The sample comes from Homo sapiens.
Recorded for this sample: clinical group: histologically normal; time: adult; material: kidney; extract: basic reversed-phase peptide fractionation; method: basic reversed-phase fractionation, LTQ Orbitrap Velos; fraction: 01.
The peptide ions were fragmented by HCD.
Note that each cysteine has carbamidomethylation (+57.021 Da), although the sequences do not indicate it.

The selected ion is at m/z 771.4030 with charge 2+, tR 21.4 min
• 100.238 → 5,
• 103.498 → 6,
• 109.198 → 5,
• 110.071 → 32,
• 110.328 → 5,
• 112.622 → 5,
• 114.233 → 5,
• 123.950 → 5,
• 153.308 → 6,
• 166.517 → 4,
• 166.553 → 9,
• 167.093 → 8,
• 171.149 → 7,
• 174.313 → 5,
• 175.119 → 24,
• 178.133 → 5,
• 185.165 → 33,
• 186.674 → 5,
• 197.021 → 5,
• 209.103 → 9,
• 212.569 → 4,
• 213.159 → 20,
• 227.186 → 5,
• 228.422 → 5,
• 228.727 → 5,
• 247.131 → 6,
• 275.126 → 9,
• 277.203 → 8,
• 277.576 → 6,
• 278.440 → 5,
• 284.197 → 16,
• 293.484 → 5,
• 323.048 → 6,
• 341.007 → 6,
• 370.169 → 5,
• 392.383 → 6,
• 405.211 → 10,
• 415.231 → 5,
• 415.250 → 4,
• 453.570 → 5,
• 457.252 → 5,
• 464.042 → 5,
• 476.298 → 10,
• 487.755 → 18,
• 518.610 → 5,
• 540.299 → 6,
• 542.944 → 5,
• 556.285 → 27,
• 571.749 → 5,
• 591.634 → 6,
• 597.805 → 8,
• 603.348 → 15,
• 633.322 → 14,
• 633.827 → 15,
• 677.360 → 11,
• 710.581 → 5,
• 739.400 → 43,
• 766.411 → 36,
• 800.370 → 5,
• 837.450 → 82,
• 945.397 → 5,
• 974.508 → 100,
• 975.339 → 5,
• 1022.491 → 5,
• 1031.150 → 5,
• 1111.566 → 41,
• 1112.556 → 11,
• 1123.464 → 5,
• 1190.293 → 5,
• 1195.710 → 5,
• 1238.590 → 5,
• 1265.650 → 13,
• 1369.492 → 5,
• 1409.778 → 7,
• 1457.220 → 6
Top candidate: LVAM[Oxidation]HHAYVVTER - 0.99
PTMs: oxidation on M4 | Formula: C68H108N20O19S | Precursor mass error: +6.1 ppm | Intensity explained: 59% | Bond coverage: 9 of 12 | Organism: Homo sapiens | Precursor neutral mass: 1540.791 Da | Order not fixed by the main ion series: L1-V2, T11-E12
Ions assigned: 974.508 -> y8, 837.450 -> y7, 739.400 -> precursor-CH4SO++, 1111.566 -> y9, 766.411 -> y6, 185.165 -> a2, 110.071 -> imm. H, 556.285 -> y9++, 175.119 -> y1, 213.159 -> b2, 487.755 -> y8++, 284.197 -> b3, 603.348 -> y5, 405.211 -> y3, 275.126 -> HH internal, 209.103 -> HA internal, 247.131 -> HH-CO internal